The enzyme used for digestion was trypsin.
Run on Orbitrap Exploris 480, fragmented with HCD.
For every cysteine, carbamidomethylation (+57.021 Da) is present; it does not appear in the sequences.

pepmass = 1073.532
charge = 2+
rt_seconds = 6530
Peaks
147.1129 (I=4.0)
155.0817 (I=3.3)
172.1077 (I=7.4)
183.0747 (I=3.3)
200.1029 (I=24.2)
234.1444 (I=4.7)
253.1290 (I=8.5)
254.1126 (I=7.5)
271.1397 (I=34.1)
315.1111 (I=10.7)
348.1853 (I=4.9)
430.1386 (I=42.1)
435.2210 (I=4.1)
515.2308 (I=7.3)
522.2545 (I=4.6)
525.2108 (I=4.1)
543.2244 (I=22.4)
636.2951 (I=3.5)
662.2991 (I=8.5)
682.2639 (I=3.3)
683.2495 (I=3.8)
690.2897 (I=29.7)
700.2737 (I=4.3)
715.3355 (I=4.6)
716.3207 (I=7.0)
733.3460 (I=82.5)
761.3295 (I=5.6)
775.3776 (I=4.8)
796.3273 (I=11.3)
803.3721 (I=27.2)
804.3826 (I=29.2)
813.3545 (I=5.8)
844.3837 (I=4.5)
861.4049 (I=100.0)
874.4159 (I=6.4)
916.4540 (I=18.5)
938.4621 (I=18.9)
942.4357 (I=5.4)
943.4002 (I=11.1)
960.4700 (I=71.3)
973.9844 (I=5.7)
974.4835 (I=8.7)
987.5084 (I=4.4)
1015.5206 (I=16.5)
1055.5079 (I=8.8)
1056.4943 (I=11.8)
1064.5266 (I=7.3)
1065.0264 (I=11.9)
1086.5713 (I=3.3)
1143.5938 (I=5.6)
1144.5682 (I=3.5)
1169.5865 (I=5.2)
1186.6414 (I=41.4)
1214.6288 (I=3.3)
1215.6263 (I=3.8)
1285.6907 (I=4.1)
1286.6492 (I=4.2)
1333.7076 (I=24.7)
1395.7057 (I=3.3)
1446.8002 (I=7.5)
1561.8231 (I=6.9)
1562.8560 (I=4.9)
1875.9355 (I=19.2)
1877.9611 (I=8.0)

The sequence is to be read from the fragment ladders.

The precursor sits at m/z 1073.532 with charge 2+, so the neutral mass is 2145.049 Da.

y ladder from the C-terminus, baseline water + proton = 19.018:
y1 147.1129: +128.0951 = K
y2 234.1444: +87.0315 = S
y3 348.1853: +114.0409 = N
y4 435.2210: +87.0357 = S
y5 522.2545: +87.0335 = S
y6 636.2951: +114.0406 = N
y7 733.3460: +97.0509 = P
y8 804.3826: +71.0366 = A
y9 861.4049: +57.0223 = G
y10 960.4700: +99.0651 = V
y12 1186.6414: +226.1714 = perhaps L/I + L/I
y13 1333.7076: +147.0662 = F
y14 1446.8002: +113.0926 = L/I
y15 1561.8231: +115.0229 = D
y 1875.9355: +314.1124 = residues not identified by this step
Remainder from the last y ion to MH+: 270.12 = residues not identified by this step

From the N-terminus, the b series, with one proton (1.007) as its origin:
b2 200.1029: +199.0956 = a gap that fits A + Q (order open)
b3 271.1397: +71.0368 = A
b 700.2737: +429.1340 = residues not identified by this step
b 813.3545: +113.0808 = L/I

Result: <gap 199.0956>A<gap 314.1124>DLF<gap 226.1714>VGAPNSSNSK, incomplete where a mass is shown. Any L could be I.

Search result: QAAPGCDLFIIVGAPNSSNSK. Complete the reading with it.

199.0956: QA, 199.096 by calculation
314.1124: PGC(+57.02), 314.105 by calculation
226.1714: II, 226.168 by calculation
Total: 2145.052 Da calculated, 2145.049 Da from the precursor.

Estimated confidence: 0.99
Explained peaks: y9+ (861.4049), y7+ (733.3460), y10+ (960.4700), int. PGCD (430.1386), y12+ (1186.6414), b3+ (271.1397), int. PGCDLF (690.2897), y8+ (804.3826), y13+ (1333.7076), b2+ (200.1029), int. PGCDL (543.2244), y18+ (1875.9355), y18++ (938.4621), parent-NH3++ (1065.0264), b8-NH3+ (796.3273), b9-NH3+ (943.4002), int. PGC (315.1111), b10-H2O+ (1055.5079), y19++ isotope (974.4835), b3-H2O+ (253.1290), y14+ (1446.8002), b3-NH3+ (254.1126), a2+ (172.1077), parent-H2O++ (1064.5266), y7-NH3+ (716.3207), y15+ (1561.8231), b8+ (813.3545), y19++ (973.9844), y3+ (348.1853), y2+ (234.1444), y5+ (522.2545), y7-H2O+ (715.3355), y9-NH3+ (844.3837), b7+ (700.2737), y4+ (435.2210), y1+ (147.1129), b7-NH3+ (683.2495), y6+ (636.2951), b2-NH3+ (183.0747), b14-H2O+ (1395.7057), int. PG (155.0817), b7-H2O+ (682.2639)